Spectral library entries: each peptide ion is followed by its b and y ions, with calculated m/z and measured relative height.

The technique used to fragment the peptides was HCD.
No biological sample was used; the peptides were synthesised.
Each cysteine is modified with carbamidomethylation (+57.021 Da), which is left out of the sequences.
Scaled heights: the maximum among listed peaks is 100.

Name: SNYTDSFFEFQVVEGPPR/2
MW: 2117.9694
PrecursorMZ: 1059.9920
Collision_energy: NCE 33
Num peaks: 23
175.119 8 y1
202.082 63 b2
272.172 4 y2
365.146 22 b3
369.224 31 y3
426.246 100 y4
466.193 9 b4
555.289 56 y5
581.220 8 b5
654.357 56 y6
668.252 6 b6
753.425 37 y7
815.321 5 b7
881.484 41 y8
962.389 2 b8
1028.552 71 y9
1091.432 2 b9
1157.595 64 y10
1304.663 75 y11
1451.732 24 y12
1538.764 17 y13
1653.791 10 y14
1754.838 6 y15

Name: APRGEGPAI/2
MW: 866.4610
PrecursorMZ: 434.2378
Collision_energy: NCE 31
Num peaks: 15
132.102 37 y1
169.097 5 b2
284.646 4 b6²⁺
300.192 4 y3
325.198 3 b3
333.172 29 b7²⁺
357.213 1 y4
368.690 5 b8²⁺
382.220 2 b4
511.262 14 b5
568.284 100 b6
665.337 16 b7
699.378 2 y7
736.374 76 b8
796.431 4 y8

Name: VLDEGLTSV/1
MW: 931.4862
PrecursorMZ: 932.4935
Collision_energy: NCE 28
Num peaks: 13
205.118 11 y2
213.160 13 b2
306.166 21 y3
328.187 35 b3
419.250 4 y4
457.229 19 b4
476.271 12 y5
514.251 100 b5
605.314 13 y6
627.335 70 b6
720.341 9 y7
728.383 50 b7
815.415 20 b8

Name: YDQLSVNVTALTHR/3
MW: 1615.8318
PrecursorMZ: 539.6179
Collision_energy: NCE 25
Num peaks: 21
175.119 24 y1
279.098 47 b2
299.177 9 y5²⁺
312.178 6 y2
349.701 9 y6²⁺
407.156 44 b3
413.226 26 y3
456.257 26 y8²⁺
505.791 15 y9²⁺
526.310 41 y4
549.307 100 y10²⁺
597.347 74 y5
605.849 79 y11²⁺
669.878 71 y12²⁺
698.394 82 y6
727.392 71 y13²⁺
797.463 9 y7
820.384 18 b7
911.506 29 y8
919.452 9 b8
1097.606 6 y10